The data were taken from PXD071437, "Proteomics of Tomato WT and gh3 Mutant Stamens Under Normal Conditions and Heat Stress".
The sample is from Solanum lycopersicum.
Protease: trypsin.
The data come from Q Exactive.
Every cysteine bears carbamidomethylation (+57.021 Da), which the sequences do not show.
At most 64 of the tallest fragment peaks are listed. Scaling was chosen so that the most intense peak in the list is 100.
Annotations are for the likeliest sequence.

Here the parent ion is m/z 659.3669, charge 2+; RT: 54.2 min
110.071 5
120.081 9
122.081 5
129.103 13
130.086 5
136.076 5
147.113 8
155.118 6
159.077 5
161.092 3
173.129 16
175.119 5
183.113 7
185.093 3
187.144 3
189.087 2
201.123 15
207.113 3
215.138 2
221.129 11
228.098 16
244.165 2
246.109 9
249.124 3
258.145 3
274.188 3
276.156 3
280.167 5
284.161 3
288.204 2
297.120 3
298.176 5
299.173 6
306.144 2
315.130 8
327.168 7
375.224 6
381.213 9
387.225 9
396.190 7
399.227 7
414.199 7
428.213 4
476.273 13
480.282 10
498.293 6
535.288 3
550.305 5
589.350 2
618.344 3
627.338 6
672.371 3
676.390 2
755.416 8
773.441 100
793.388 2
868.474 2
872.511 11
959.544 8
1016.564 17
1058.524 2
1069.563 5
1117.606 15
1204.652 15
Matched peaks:
147.113	y1
276.156	y2
375.224	y3
476.273	y4
676.390	y6
773.441	y7
387.225	y7²⁺
872.511	y8
959.544	y9
1016.564	y10
1117.606	y11
1204.652	y12
201.123	b2
129.103	y1-H2O
130.086	y1-NH3
258.145	y2-H2O
550.305	y11-H2O²⁺
183.113	b2-H2O
284.161	b3-H2O
428.213	b5-H2O
173.129	a2
159.077	internal TG
161.092	internal ST-CO
185.093	internal PS
187.144	internal IT-CO
189.087	internal ST
215.138	internal IT
228.098	internal STG-H2O
246.109	internal STG
280.167	internal PSI-H2O
298.176	internal PSI
399.227	internal PSIT
498.293	internal PSITV
627.338	internal PSITVE
Call: ISTGSVPSITVEK
P(correct): 99%
Formula: C57H100N14O21
Monoisotopic mass: 1316.7187 Da
Matched intensity: 70%
Bond coverage: 11 of 12
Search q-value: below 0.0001
Protein match: Methyltransferase (A0A3Q7HLF8)
Residues: 414-426
Taxon: Solanum lycopersicum
Precursor neutral mass: 1316.719 Da
Residues the ladder does not order: S8-I9